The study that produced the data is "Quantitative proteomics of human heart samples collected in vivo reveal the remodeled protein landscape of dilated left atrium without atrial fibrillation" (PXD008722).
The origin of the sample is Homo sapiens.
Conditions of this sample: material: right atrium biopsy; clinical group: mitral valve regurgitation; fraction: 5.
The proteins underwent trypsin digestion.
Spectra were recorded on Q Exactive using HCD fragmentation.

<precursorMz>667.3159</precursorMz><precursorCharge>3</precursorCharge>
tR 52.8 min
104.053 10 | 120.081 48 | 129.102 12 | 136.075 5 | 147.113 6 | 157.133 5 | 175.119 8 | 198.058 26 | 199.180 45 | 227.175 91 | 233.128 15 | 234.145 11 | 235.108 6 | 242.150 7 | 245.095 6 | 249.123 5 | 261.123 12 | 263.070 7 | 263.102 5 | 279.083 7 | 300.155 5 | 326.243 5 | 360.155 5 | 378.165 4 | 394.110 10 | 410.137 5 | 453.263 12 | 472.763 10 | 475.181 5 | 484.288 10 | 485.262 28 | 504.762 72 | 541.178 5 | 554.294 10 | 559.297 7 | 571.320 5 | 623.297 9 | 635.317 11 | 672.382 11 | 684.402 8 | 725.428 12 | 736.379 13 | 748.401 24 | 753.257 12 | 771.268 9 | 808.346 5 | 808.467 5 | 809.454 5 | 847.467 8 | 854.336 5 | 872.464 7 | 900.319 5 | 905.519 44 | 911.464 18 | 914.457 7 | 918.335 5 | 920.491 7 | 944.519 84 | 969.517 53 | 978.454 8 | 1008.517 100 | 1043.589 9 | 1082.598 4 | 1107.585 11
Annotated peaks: 147.11 y1; 234.15 y2; 484.29 y4; 725.43 y6; 872.46 y7; 969.52 y8; 485.26 y8++; 1082.60 y9; 279.08 b2; 394.11 b3; 541.18 b4; 771.27 b6; 918.34 b7; 129.10 y1-H2O; 808.47 y7-CH4SO; 905.52 y8-CH4SO; 453.26 y8-CH4SO++; 753.26 b6-H2O; 854.34 b7-CH4SO; 900.32 b7-H2O; 360.16 internal-FET-H2O; 378.17 internal-FET; 623.30 internal-PM(ox)LQH; 736.38 internal-PM(ox)LQHI; 104.05 Imm-M; 120.08 Imm-F
Best hit: M(ox)MDFETFLPM(ox)LQHISK (55%) / MM(ox)DFETFLPM(ox)LQHISK (45%)
Protein's organism: Homo sapiens